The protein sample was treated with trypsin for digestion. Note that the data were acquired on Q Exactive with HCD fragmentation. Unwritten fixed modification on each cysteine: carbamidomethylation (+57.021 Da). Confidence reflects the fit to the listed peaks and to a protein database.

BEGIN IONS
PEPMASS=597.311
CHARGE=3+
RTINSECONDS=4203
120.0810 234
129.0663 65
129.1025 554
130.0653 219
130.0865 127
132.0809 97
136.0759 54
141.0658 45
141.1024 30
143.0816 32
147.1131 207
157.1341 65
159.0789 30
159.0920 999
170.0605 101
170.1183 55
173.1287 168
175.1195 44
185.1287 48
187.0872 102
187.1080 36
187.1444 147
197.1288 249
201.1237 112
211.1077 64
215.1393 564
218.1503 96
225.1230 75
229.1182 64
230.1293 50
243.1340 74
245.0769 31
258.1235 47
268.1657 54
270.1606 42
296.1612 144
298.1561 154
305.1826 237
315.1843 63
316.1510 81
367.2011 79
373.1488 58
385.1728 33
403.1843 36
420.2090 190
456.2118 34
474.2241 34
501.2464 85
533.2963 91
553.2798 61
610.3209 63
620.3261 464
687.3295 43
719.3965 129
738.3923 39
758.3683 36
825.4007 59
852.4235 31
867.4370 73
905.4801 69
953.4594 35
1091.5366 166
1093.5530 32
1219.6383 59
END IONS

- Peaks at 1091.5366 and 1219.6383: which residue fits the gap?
  The gap is 128.1017, which matches lysine (K), residue mass 128.0950.

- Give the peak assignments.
  y1-H2O at 129.1025, y1-NH3 at 130.0865, internal-AA at 143.0816, y1 at 147.1131, internal-LA-CO at 157.1341, W immonium at 159.0920, internal-LA at 185.1287, internal-VS at 187.1080, y2-NH3 at 201.1237, a2 at 215.1393, y2 at 218.1503, b2-H2O at 225.1230, internal-LD at 229.1182, internal-AW-CO at 230.1293, b2 at 243.1340, internal-AW at 258.1235, b3-H2O at 296.1612, y3 at 305.1826, internal-WK at 315.1843, internal-SLD at 316.1510, b4-H2O at 367.2011, internal-GEW at 373.1488, y4-NH3 at 403.1843, y4 at 420.2090, internal-WKGE at 501.2464, y5 at 533.2963, b5-H2O at 553.2798, y11++ at 610.3209, y6 at 620.3261, y7 at 719.3965, b7-H2O at 738.3923, b8-H2O at 867.4370, y8 at 905.4801, y10 at 1091.5366, y11 at 1219.6383

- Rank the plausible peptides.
  ELAAWKGEWVSLDSAK - secure

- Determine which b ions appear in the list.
  b2.

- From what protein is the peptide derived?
  Hemin-binding protein B (hbpB, Q73L11), residues 41 to 56.